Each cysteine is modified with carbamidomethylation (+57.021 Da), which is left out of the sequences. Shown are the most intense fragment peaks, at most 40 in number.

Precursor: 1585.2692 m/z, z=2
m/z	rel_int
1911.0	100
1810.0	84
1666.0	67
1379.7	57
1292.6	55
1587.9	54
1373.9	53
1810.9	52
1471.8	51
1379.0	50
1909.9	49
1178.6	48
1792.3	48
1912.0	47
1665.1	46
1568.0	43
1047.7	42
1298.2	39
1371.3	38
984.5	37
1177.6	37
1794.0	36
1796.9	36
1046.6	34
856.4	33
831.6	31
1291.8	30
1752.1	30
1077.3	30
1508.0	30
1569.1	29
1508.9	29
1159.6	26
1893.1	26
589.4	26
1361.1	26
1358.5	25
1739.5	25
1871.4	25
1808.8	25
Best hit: LDAEFPLVVFQTGSGTQSNMNTNEVISNR isolated at M+1 (toss-up, 45%); LDAEFPLVVFQTGSGTQSN[Deamidated]MNTNEVISNR (long shot, 15%); LDAEFPLVVFQTGSGTQSNMN[Deamidated]TNEVISNR (long shot, 10%); LDAEFPLVVFQTGSGTQSNMNTNEVISN[Deamidated]R (long shot, 10%)
Assigned peaks for the leading candidate:
ion	m/z
y12	1379.0
y18	1909.9
y15	1665.1
b9	984.5
y10	1177.6
y9	1046.6
y7	831.6
y11	1291.8
y16	1752.1
y10-H2O	1159.6
y18-NH3	1893.1
y17	1808.8

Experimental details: Organism of origin: Cutibacterium granulosum DSM 20700. Proteins were cut into peptides with trypsin. Spectra from Orbitrap Fusion Lumos, fragmentation method CID. Fragments were measured at unit resolution, so match them within 0.5 m/z.